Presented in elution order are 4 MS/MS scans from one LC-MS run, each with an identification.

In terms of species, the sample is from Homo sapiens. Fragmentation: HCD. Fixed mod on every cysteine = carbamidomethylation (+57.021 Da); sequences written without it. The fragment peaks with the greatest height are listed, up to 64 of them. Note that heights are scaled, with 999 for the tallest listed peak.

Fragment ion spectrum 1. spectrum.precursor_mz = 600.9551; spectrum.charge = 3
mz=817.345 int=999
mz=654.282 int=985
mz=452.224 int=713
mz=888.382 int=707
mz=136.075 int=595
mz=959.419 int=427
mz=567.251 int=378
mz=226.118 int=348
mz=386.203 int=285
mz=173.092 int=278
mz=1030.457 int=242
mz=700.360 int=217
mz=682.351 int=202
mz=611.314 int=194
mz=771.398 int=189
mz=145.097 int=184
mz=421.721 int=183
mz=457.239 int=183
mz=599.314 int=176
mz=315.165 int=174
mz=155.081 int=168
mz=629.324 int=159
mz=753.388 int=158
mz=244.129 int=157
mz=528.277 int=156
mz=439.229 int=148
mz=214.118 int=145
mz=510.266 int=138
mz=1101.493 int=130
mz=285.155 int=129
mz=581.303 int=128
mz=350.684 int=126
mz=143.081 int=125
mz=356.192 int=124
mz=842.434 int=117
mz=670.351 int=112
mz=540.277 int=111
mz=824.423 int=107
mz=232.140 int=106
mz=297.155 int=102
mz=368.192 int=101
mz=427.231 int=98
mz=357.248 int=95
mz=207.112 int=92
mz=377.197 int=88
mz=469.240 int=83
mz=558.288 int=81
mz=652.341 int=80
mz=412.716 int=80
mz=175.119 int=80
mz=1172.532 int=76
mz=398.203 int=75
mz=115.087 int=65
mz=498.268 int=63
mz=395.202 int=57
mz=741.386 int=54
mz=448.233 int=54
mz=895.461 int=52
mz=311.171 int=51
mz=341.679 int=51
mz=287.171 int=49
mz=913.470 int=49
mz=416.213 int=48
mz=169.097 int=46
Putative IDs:
  ATAATAAAAAAAAYSDGYGR [near certain]
Peaks accounted for: 175.119 (y1 +R) | 232.140 (y2 +G) | 395.202 (y3 +Y) | 452.224 (y4 +G) | 567.251 (y5 +D) | 654.282 (y6 +S) | 817.345 (y7 +Y) | 888.382 (y8 +A) | 959.419 (y9 +A) | 1030.457 (y10 +A) | 1101.493 (y11 +A) | 1172.532 (y12 +A) | 173.092 (b2 +AT) | 244.129 (b3 +A) | 315.165 (b4 +A) | 416.213 (b5 +T) | 558.288 (b7 +AA) | 629.324 (b8 +A) | 700.360 (b9 +A) | 771.398 (b10 +A) | 842.434 (b11 +A) | 913.470 (b12 +A) | 155.081 (b2-H2O) | 226.118 (b3-H2O) | 297.155 (b4-H2O) | 398.203 (b5-H2O) | 469.240 (b6-H2O) | 540.277 (b7-H2O) | 611.314 (b8-H2O) | 682.351 (b9-H2O) | 753.388 (b10-H2O) | 824.423 (b11-H2O) | 895.461 (b12-H2O) | 145.097 (a2) | 287.171 (a4) | 115.087 (int(AA-CO)) | 143.081 (int(AA)) | 214.118 (int(AAA)) | 285.155 (int(AAAA)) | 136.075 (immonium Y)

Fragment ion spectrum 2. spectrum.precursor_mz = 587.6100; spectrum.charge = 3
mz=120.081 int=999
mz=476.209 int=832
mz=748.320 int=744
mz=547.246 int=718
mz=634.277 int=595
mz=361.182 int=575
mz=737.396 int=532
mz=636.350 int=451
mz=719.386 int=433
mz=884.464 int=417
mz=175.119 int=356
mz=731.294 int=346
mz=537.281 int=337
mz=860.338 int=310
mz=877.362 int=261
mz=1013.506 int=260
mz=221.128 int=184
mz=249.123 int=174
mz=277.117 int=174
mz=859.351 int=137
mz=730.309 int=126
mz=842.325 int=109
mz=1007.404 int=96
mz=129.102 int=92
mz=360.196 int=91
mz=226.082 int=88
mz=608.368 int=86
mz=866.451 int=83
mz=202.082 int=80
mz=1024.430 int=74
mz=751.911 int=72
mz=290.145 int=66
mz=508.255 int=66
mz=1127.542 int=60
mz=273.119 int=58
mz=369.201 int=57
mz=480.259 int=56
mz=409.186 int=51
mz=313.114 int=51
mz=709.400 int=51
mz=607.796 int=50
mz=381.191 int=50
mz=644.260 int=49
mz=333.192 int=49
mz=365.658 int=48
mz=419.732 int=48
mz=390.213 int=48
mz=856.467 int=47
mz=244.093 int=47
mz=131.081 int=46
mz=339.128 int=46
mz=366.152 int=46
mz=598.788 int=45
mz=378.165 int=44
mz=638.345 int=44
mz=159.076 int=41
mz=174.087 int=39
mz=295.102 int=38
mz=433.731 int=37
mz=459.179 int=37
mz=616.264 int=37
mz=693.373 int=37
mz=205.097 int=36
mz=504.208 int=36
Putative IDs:
  KGFGFVTFENSADADR [near certain]
Peaks accounted for: 175.119 (y1 +R) | 290.145 (y2 +D) | 361.182 (y3 +A) | 476.209 (y4 +D) | 547.246 (y5 +A) | 634.277 (y6 +S) | 748.320 (y7 +N) | 877.362 (y8 +E) | 1024.430 (y9 +F) | 333.192 (b3 +KGF) | 390.213 (b4 +G) | 537.281 (b5 +F) | 636.350 (b6 +V) | 737.396 (b7 +T) | 369.201 (b7^2) | 884.464 (b8 +F) | 1013.506 (b9 +E) | 1127.542 (b10 +N) | 607.796 (b11^2 +S) | 273.119 (y2-NH3) | 459.179 (y4-NH3) | 616.264 (y6-H2O) | 730.309 (y7-H2O) | 731.294 (y7-NH3) | 365.658 (y7-H2O^2) | 366.152 (y7-NH3^2) | 859.351 (y8-H2O) | 860.338 (y8-NH3) | 1007.404 (y9-NH3) | 504.208 (y9-NH3^2) | 719.386 (b7-H2O) | 360.196 (b7-H2O^2) | 866.451 (b8-H2O) | 433.731 (b8-H2O^2) | 598.788 (b11-H2O^2) | 709.400 (a7) | 856.467 (a8) | 131.081 (int(SA-CO)) | 159.076 (int(SA)) | 174.087 (int(NS-CO)) | 202.082 (int(NS)) | 205.097 (int(GF)) | 221.128 (int(TF-CO)) | 226.082 (int(EN-H2O)) | 244.093 (int(EN)) | 249.123 (int(TF)) | 277.117 (int(FE)) | 378.165 (int(TFE)) | 409.186 (int(GFGF)) | 120.081 (immonium F)

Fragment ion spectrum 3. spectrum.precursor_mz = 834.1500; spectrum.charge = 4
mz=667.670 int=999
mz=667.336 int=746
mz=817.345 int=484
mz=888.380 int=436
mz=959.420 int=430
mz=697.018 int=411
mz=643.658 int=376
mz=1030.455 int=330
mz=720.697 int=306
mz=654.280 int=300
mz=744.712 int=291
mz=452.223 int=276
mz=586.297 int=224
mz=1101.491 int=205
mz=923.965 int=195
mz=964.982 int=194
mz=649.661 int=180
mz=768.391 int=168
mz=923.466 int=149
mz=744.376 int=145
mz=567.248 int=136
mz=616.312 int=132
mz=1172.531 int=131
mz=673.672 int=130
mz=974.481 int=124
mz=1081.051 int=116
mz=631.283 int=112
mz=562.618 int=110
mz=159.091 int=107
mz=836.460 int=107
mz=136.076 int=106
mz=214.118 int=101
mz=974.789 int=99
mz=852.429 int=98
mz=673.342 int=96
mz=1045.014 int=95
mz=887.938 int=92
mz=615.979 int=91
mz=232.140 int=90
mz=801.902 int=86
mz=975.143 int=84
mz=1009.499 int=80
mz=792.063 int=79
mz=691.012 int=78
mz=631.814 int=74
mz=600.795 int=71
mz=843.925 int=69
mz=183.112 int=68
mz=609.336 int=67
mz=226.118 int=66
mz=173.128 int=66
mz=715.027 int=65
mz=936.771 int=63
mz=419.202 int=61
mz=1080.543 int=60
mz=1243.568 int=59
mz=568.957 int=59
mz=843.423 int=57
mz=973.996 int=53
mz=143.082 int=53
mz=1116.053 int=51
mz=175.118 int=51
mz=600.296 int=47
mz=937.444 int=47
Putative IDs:
  YGGYAAYRYAQPATATAATAAAAAAAAYSDGYGR [very likely]
Peaks accounted for: 175.118 (y1 +R) | 232.140 (y2 +G) | 452.223 (y4 +GY) | 567.248 (y5 +D) | 654.280 (y6 +S) | 817.345 (y7 +Y) | 888.380 (y8 +A) | 959.420 (y9 +A) | 1030.455 (y10 +A) | 1101.491 (y11 +A) | 1172.531 (y12 +A) | 1243.568 (y13 +A) | 214.118 (int(AAA)) | 136.076 (immonium Y)

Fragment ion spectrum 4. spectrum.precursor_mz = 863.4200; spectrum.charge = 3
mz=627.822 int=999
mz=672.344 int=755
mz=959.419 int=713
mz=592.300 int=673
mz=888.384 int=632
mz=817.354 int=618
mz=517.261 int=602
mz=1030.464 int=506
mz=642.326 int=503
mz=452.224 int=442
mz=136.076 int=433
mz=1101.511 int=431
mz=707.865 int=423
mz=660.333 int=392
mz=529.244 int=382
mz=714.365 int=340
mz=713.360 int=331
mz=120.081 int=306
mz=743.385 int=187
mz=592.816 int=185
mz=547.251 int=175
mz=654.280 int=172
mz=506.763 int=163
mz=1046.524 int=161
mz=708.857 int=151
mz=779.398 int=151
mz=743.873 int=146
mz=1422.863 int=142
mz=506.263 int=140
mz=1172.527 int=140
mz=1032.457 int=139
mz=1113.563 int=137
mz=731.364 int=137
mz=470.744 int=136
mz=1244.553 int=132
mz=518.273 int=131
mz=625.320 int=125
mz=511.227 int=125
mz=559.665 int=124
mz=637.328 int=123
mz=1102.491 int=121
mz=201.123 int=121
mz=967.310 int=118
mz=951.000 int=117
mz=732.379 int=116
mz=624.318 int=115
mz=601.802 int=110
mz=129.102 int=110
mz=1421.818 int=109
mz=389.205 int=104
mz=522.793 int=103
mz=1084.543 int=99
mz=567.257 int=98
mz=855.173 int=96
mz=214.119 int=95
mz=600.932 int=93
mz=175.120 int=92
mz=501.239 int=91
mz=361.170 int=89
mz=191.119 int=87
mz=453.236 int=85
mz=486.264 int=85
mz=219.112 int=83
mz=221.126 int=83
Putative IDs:
  RYAQPATATAATAAAAAAAAYSDGYGR [very likely]
Peaks accounted for: 175.120 (y1 +R) | 452.224 (y4 +GYG) | 567.257 (y5 +D) | 654.280 (y6 +S) | 817.354 (y7 +Y) | 888.384 (y8 +A) | 959.419 (y9 +A) | 1030.464 (y10 +A) | 1101.511 (y11 +A) | 1172.527 (y12 +A) | 708.857 (b15^2) | 1084.543 (b11-H2O) | 214.119 (int(AAA)) | 136.076 (immonium Y)